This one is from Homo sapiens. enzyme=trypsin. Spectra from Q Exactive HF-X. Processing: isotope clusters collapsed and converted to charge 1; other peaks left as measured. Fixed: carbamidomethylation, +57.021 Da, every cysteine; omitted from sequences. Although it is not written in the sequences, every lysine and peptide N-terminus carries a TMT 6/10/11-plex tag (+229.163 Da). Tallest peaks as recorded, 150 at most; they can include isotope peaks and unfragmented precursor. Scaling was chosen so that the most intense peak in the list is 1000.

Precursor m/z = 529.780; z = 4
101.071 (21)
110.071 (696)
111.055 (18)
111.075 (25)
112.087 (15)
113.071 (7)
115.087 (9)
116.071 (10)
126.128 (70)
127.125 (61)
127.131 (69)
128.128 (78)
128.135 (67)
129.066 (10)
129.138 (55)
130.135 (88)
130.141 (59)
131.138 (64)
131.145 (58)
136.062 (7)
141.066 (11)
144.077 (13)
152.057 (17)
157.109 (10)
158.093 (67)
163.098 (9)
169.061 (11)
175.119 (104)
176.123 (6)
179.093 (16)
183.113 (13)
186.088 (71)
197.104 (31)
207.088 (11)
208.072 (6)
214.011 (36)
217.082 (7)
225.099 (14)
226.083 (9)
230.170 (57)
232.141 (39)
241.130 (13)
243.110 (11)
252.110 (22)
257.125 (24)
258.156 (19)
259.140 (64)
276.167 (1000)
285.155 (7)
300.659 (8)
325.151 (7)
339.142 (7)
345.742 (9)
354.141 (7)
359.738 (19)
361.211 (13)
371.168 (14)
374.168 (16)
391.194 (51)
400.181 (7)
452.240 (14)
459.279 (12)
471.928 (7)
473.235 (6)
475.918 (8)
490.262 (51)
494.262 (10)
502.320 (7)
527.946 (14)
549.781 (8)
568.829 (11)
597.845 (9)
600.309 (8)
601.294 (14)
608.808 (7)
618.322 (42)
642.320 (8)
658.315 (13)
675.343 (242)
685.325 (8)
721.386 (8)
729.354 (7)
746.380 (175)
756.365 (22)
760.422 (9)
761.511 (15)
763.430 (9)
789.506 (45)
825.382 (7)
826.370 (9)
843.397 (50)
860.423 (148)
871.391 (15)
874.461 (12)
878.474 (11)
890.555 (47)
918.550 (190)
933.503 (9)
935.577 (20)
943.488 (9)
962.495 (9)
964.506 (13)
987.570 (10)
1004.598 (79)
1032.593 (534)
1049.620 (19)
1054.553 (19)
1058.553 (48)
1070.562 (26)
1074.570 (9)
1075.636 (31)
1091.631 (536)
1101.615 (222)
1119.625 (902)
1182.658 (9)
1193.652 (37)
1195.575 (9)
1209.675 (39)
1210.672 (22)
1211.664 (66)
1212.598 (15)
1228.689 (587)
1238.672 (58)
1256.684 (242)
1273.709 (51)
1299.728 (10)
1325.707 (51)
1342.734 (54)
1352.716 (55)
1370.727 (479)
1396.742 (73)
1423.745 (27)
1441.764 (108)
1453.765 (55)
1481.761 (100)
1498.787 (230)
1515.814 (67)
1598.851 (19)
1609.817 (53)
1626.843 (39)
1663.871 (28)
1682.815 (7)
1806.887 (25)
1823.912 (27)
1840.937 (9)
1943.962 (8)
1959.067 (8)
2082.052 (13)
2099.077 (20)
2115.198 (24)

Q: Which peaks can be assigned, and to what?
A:
  101.071 Q immonium
  110.071 H immonium
  111.075 H immonium+i
  112.087 R-NH3 immonium
  126.128 reporter
  127.125 reporter
  127.131 reporter
  128.128 reporter
  128.135 reporter
  129.066 int AG
  129.138 reporter
  130.135 reporter
  130.141 reporter
  131.138 reporter
  131.145 reporter
  157.109 y1-H2O
  158.093 y1-NH3
  175.119 y1
  176.123 y1+i
  186.088 int NA
  197.104 int SH-CO
  207.088 int SH-H2O
  217.082 int DT
  225.099 int SH
  230.170 whole tag
  243.110 int NAG
  252.110 int HN
  257.125 int AGQ
  258.156 y2-H2O
  259.140 y2-NH3
  276.167 y2
  285.155 int GQV
  300.659 y5-H2O²⁺
  339.142 int NSH
  359.738 b2²⁺
  361.211 b1
  371.168 int NAGQ
  374.168 y3-NH3
  391.194 y3
  400.181 int GQVD
  473.235 y4-NH3
  490.262 y4
  600.309 y5-H2O
  601.294 y5-NH3
  618.322 y5
  658.315 y6-NH3
  675.343 y6
  721.386 b9²⁺
  729.354 y7-NH3
  746.380 y7
  761.511 a3
  789.506 b3
  843.397 y8-NH3
  860.423 y8
  890.555 a4
  918.550 b4
  962.495 b14-H2O²⁺
  1004.598 a5
  1032.593 b5
  1058.553 p²⁺
  1091.631 a6
  1101.615 b6-H2O
  1119.625 b6
  1228.689 a7
  1238.672 b7-H2O
  1256.684 b7
  1342.734 a8
  1352.716 b8-H2O
  1370.727 b8
  1423.745 b9-H2O
  1441.764 b9
  1481.761 b10-NH3
  1498.787 b10
  1598.851 a11
  1609.817 b11-NH3
  1626.843 b11
  1823.912 b13-NH3
  1840.937 b13

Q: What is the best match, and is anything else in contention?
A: MKAENSHNAGQVDTR
Match probability: 0.99
Other contenders: nothing close

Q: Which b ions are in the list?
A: b1, b2, b3, b4, b5, b6, b7, b8, b9, b10, b11 and b13.